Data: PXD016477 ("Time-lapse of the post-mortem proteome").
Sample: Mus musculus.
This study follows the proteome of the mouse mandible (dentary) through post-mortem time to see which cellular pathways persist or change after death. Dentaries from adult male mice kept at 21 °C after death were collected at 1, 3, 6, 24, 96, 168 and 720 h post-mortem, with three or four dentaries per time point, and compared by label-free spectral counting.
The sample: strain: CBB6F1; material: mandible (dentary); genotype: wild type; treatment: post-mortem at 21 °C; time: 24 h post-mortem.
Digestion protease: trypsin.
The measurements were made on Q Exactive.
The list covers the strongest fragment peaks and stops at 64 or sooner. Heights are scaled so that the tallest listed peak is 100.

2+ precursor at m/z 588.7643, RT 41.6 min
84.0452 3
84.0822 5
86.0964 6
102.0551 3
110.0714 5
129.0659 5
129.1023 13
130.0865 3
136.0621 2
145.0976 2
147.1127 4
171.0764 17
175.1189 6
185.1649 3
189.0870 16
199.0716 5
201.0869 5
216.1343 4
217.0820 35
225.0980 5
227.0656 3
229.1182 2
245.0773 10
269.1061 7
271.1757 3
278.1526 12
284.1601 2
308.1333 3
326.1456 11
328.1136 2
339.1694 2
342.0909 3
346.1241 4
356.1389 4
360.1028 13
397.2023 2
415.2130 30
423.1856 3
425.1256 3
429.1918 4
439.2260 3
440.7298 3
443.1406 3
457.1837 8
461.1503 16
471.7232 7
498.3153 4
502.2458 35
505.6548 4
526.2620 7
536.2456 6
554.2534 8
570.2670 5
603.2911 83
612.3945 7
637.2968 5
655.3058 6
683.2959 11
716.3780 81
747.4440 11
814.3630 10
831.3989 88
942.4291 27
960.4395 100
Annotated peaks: 960.4395 (y8) | 831.3989 (y7) | 603.2911 (y5) | 716.3780 (y6) | 502.2458 (y4) | 217.0820 (b2) | 415.2130 (y3) | 942.4291 (y8-18) | 461.1503 (b4) | 189.0870 (a2) | 360.1028 (internal-DED) | 129.1023 (y1-18) | 278.1526 (y2) | 326.1456 (internal-TSH) | 245.0773 (internal-DE) | 457.1837 (internal-TSHM) | 471.7232 (y8-18^2) | 269.1061 (internal-HM) | 86.0964 (immonium L/I) | 84.0822 (immonium K-17) | 199.0716 (b2-18) | 225.0980 (internal-SH) | 110.0714 (immonium H) | 346.1241 (b3) | 147.1127 (y1) | 356.1389 (internal-SHM) | 443.1406 (b4-18) | 227.0656 (internal-DE-18) | 308.1333 (internal-TSH-18) | 102.0551 (immonium E) | 84.0452 (immonium E-18) | 439.2260 (internal-LTSH) | 342.0909 (internal-DED-18) | 130.0865 (y1-17) | 328.1136 (b3-18) | 397.2023 (y3-18) | 229.1182 (internal-DL)
Suggested sequence: TDEDLTSHMK (confident, 99%)
Modified residues: none
Elemental formula: C47H77N13O20S
Precursor mass error: +1.0 ppm
Share of listed intensity explained: 82%
Protein match: Osteopontin (Spp1, P10923)
Protein positions: 170-179
Precursor neutral mass: 1175.514 Da
Termini: one end was not made by the enzyme